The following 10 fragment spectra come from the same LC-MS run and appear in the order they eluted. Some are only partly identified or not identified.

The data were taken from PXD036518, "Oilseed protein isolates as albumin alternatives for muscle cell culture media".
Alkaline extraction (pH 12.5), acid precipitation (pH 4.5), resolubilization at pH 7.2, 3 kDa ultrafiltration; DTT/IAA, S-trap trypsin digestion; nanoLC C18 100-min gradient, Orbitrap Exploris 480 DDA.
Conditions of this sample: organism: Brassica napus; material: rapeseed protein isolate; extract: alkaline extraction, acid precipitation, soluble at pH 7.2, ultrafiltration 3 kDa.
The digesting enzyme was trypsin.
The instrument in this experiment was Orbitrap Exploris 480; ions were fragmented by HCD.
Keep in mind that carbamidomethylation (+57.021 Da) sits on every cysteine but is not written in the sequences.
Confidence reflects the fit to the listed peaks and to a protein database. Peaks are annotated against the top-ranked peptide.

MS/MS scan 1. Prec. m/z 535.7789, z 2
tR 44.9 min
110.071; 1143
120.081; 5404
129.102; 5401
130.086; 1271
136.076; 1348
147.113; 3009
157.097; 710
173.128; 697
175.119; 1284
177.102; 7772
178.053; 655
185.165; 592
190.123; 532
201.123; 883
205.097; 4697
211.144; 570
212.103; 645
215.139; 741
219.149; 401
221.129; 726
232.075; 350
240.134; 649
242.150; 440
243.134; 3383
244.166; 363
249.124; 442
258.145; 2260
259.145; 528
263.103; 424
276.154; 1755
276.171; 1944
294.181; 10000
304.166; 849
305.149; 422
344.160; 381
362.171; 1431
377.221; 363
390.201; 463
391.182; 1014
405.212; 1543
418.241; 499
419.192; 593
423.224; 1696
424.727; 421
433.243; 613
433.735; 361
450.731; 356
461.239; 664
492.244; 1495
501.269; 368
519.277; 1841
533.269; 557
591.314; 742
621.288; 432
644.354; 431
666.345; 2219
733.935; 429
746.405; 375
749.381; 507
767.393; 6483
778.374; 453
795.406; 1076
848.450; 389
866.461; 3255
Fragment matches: 147.113 y1 +K, 276.154 y2 +E, 391.182 y3 +D, 519.277 y4 +K, 666.345 y5 +F, 767.393 y6 +T, 866.461 y7 +V, 433.735 y7^2+, 205.097 b2 +GF, 304.166 b3 +V, 405.212 b4 +T, 795.406 b7 +FKD, 129.102 y1-H2O, 130.086 y1-NH3, 258.145 y2-H2O, 501.269 y4-H2O, 749.381 y6-H2O, 848.450 y7-H2O, 424.727 y7-H2O^2+, 778.374 b7-NH3, 177.102 a2, 276.171 a3, 377.221 a4, 173.128 int. VT-CO, 201.123 int. VT, 221.129 int. TF-CO, 249.124 int. TF, 492.244 int. TFKD, 120.081 Imm-F
Plausible peptides:
1) GFVTFKDEK, 99%
Elemental formula: C50H75N11O15
Cleavages seen: 7 of 8
Observed mass: 1069.543 Da

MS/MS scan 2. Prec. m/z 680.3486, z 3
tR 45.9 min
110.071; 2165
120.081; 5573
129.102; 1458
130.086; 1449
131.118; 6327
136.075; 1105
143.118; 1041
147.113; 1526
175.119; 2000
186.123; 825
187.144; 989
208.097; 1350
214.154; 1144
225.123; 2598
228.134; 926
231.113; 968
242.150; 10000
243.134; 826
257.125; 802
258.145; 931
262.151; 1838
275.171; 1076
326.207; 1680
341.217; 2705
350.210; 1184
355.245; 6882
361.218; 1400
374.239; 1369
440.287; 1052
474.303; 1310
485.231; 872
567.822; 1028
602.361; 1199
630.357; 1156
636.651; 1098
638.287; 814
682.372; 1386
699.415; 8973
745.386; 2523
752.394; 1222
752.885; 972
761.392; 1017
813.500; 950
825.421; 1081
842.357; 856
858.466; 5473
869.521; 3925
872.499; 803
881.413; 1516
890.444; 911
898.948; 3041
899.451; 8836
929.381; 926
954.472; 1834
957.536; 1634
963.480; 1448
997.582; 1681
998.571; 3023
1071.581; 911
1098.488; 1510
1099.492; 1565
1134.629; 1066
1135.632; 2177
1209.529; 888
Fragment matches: 175.119 y1 +R, 262.151 y2 +S, 361.218 y3 +V, 474.303 y4 +I, 602.361 y5 +Q, 699.415 y6 +P, 350.210 y6^2+, 869.521 y8 +GL, 997.582 y9 +Q, 1134.629 y10 +H, 567.822 y10^2+, 825.421 y14^2+, 898.948 y15^2+ +F, 242.150 b2 +IQ, 890.444 y15-NH3^2+, 954.472 y16-NH3^2+, 225.123 b2-NH3, 214.154 a2, 341.217 int. QIV, 110.071 Imm-H, 120.081 Imm-F, 899.451 y15^2+ iso1, 1135.632 y10 iso1
Plausible peptides:
1) IQFEQEQ[Deamidated]HQGLPQIVSR at M+1, 85%
Elemental formula: C89H140N26O29
Cleavages seen: 11 of 16
Observed mass: 2038.024 Da (M+1 peak)

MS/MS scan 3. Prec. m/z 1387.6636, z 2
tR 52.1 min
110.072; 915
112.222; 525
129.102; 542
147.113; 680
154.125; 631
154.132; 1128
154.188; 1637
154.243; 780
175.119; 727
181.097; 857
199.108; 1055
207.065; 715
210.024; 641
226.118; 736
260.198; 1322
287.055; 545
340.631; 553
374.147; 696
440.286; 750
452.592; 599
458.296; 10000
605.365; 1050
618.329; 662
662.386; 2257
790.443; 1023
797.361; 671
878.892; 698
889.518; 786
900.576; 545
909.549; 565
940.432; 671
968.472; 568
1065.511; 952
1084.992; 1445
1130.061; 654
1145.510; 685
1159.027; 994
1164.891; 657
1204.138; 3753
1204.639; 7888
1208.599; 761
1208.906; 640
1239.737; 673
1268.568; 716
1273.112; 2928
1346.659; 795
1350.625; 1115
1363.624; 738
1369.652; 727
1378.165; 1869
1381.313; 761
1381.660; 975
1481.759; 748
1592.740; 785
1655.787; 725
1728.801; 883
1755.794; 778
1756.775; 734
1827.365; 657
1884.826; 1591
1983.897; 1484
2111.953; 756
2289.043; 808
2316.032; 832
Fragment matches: 147.113 y1 +K, 260.198 y2 +I, 458.296 y4 +PT, 605.365 y5 +F, 662.386 y6 +G, 790.443 y7 +Q, 889.518 y8 +V, 1481.759 y13, 1273.112 y22^2+, 1145.510 b10, 1363.624 b12 +FA, 1592.740 b14 +TQ, 1755.794 b15 +Y, 1884.826 b16 +E, 1983.897 b17 +V, 2111.953 b18 +Q, 1084.992 b19^2+ +G, 2316.032 b20 +F, 129.102 y1-H2O, 440.286 y4-H2O, 1378.165 precursor-H2O^2+, 181.097 int. PT-H2O, 199.108 int. PT
Plausible peptides:
1) IDASEETNREFATQYEVQGFPTIK at M+1, 99%
Elemental formula: C122H185N31O43
Cleavages seen: 13 of 23
Observed mass: 2773.313 Da (M+1 peak)

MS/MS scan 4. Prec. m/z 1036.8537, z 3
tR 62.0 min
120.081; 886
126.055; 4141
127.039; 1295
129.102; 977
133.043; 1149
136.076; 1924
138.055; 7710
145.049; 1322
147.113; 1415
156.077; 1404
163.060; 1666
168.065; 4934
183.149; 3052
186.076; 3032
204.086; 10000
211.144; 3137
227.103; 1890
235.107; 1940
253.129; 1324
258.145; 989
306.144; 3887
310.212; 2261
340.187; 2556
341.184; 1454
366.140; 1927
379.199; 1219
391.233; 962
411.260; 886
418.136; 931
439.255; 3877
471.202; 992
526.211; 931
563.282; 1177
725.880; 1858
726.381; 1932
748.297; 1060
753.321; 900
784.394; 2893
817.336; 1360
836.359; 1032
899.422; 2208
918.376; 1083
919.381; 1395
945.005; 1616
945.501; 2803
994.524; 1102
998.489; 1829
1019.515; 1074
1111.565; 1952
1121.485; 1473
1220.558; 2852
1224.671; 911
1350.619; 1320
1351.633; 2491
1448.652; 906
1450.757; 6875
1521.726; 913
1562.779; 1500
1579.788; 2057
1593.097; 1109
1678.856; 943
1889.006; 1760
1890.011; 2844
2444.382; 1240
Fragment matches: 147.113 y1 +K, 784.394 y7, 899.422 y8 +D, 998.489 y9 +V, 1111.565 y10 +L, 1224.671 y11 +I, 1450.757 y13 +PE, 725.880 y13^2+, 1579.788 y14 +E, 1678.856 y15 +V, 1889.006 y17 +PI, 945.005 y17^2+, 994.524 y18^2+ +V, 235.107 b2 +YA, 306.144 b3 +A, 836.359 b7, 1121.485 b10 +N[Deamidated]GL, 1220.558 b11 +V, 129.102 y1-H2O, 258.145 y2-NH3, 1562.779 y14-NH3, 310.212 int. LVP, 340.187 int. PEI, 418.136 int. CQE, 439.255 int. PIVE, 133.043 Imm-C(cam), 136.076 Imm-Y, 726.381 y13^2+ iso1, 945.501 y17^2+ iso1, 1890.011 y17 iso1
Plausible peptides:
1) YAAICQEN[Deamidated]GLVPIVEPEILVDGSHDIQK, 95%
Elemental formula: C137H218N34O46S
Cleavages seen: 14 of 27
Observed mass: 3107.539 Da

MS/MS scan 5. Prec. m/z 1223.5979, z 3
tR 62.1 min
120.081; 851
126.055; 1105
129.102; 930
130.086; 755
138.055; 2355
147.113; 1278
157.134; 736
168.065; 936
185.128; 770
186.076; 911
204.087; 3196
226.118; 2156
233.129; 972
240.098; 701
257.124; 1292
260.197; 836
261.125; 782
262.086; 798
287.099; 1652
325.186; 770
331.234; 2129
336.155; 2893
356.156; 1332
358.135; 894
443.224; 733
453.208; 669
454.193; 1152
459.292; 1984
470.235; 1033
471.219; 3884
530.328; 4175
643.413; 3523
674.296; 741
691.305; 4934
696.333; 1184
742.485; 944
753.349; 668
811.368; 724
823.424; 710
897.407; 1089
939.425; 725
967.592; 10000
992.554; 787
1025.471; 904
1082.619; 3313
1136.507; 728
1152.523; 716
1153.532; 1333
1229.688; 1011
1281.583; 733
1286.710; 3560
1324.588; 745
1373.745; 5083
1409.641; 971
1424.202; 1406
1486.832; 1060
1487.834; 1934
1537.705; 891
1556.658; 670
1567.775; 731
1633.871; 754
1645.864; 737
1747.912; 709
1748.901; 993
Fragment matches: 147.113 y1 +K, 260.197 y2 +L, 331.234 y3 +A, 459.292 y4 +Q, 530.328 y5 +A, 643.413 y6 +L, 742.485 y7 +V, 967.592 y9 +PQ, 1082.619 y10 +D, 1229.688 y11 +F, 1286.710 y12 +G, 1373.745 y13 +S, 1486.832 y14 +L, 1633.871 y15 +M[Oxidation], 1747.912 y16 +N, 185.128 b2 +LA, 471.219 b5 +GN[Deamidated]N, 696.333 b7 +PQ, 753.349 b8 +G, 897.407 b10 +GS, 1025.471 b11 +Q, 1153.532 b12 +Q, 1281.583 b13 +Q, 1409.641 b14 +Q, 1537.705 b15 +Q, 129.102 y1-H2O, 130.086 y1-NH3, 453.208 b5-H2O, 454.193 b5-NH3, 1136.507 b12-NH3, 157.134 a2, 443.224 a5, 226.118 int. PQ, 257.124 int. QQ, 261.125 int. M[Oxidation]L, 262.086 int. NM[Oxidation], 287.099 int. GN[Deamidated]N, 325.186 int. PQV, 358.135 int. AGN[Deamidated]N, 120.081 Imm-F, 1748.901 y16 iso1
Plausible peptides:
1) LAGN[Deamidated]NPQGGSQQQQQQQQNM[Oxidation]LSGFDPQVLAQALK, 50%
2) LAGNN[Deamidated]PQGGSQQQQQQQQNM[Oxidation]LSGFDPQVLAQALK, 45%
Observed mass: 3667.772 Da

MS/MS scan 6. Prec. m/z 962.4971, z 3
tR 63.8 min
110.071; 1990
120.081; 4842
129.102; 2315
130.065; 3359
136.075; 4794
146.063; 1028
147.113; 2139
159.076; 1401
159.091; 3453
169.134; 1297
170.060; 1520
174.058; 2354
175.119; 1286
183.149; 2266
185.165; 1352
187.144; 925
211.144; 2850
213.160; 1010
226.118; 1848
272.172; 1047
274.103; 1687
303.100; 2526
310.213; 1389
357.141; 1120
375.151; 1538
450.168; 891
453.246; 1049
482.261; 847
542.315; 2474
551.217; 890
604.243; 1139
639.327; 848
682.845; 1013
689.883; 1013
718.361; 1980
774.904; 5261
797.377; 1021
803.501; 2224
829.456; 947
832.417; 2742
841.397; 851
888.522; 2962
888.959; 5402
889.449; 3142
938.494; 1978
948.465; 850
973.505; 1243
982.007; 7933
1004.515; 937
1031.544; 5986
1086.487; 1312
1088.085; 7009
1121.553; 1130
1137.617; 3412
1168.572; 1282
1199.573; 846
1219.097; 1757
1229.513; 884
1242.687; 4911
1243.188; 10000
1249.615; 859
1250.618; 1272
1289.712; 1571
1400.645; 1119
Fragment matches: 147.113 y1 +K, 888.522 y8, 1289.712 y12, 841.397 b7, 1086.487 b9 +NM, 1199.573 b10 +I, 1400.645 b12 +SN, 129.102 y1-H2O, 110.071 Imm-H, 120.081 Imm-F, 136.075 Imm-Y
Plausible peptides:
1) YCPHALVNMISNPVNSTVPIAAEIFK, 65%
Observed mass: 2884.469 Da

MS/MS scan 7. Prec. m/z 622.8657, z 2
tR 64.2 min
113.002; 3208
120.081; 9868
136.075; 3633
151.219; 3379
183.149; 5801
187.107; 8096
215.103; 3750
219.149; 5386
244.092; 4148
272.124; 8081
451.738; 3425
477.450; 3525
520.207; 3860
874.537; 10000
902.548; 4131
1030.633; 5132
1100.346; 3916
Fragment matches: 874.537 y8, 1030.633 y10 +GV, 215.103 b2 +DV, 272.124 b3 +G, 187.107 a2, 120.081 Imm-F
Plausible peptides:
1) DVGVPLVAFSLK, 65%
Observed mass: 1243.717 Da

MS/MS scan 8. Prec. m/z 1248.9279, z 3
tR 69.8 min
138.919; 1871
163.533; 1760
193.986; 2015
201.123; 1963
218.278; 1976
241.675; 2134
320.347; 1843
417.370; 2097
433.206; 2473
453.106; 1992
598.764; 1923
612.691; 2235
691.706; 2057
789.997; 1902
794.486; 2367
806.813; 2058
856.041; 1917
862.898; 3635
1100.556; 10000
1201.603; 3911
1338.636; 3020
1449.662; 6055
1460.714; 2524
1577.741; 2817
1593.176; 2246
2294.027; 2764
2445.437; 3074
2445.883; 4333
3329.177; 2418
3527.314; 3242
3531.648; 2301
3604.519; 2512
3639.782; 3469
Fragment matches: 433.206 y3 +EER, 1100.556 y10, 1201.603 y11 +T, 1460.714 y14 +TSA, 1449.662 b12, 862.898 b14^2+ +QF
Plausible peptides:
1) LAEQAERYEEMVQFMESLVTSATPAGELTVEER at M+1, 60%
Observed mass: 3743.762 Da (M+1 peak)

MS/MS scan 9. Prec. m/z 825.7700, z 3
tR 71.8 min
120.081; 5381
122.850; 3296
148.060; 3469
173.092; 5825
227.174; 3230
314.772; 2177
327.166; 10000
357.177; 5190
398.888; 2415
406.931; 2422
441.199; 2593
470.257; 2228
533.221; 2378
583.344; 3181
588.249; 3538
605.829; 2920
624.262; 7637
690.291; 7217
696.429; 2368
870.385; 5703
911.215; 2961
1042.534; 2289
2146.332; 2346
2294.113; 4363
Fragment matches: 148.060 y1 +E, 588.249 y5, 870.385 y9, 357.177 b3 +LDQ, 470.257 b4 +I, 583.344 b5 +L, 696.429 b6 +L, 441.199 int. PEDV
Plausible peptides:
1) LDQILLN[Deamidated]GNNIAILVPGGAPEDVE, 65%
2) LDQILLNGN[Deamidated]NIAILVPGGAPEDVE, 15%
3) LDQILLNGNN[Deamidated]IAILVPGGAPEDVE, 10%
Observed mass: 2474.288 Da

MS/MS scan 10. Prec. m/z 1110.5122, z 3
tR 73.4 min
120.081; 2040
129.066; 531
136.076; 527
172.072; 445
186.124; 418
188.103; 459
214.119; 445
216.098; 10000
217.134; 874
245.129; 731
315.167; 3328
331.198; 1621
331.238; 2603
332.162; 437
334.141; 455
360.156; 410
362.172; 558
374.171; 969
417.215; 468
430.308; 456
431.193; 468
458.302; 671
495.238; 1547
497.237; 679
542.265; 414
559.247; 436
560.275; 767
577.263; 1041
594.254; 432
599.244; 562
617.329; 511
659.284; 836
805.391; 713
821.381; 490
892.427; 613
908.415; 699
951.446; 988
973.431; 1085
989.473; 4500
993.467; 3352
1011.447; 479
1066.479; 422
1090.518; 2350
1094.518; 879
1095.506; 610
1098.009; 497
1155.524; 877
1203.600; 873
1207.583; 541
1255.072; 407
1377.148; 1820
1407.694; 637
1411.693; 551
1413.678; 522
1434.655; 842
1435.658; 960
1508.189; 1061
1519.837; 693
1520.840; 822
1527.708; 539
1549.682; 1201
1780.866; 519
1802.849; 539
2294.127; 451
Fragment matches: 331.198 y3 +PSK, 617.329 y6 +TNA, 805.391 y8 +GM, 892.427 y9 +S, 989.473 y10 +P, 495.238 y10^2+, 1090.518 y11 +T, 1203.600 y12 +L, 1407.694 y14 +GF, 1780.866 y17 +PFE, 1255.072 y23^2+, 1377.148 y25^2+ +PF, 1508.189 y27^2+ +FD, 216.098 b2 +TN, 315.167 b3 +V, 577.263 b5 +FD, 821.381 b7 +PF, 908.415 b8 +S, 1434.655 b12, 1549.682 b13 +D, 559.247 b5-H2O, 188.103 a2, 186.124 int. NV-CO, 214.119 int. NV, 217.134 int. PF-CO, 245.129 int. PF, 332.162 int. PFS, 334.141 int. FEG, 360.156 int. FDP, 362.172 int. VFD, 374.171 int. PFE, 431.193 int. PFEG, 120.081 Imm-F, 136.076 Imm-Y, 1435.658 b12 iso1
Plausible peptides:
1) TNVFDPFSLDLYDPFEGFLTPSGMTNAPSK with a sodium ion in place of a proton (+21.982 Da) (unlocalised), 90%
Observed mass: 3328.515 Da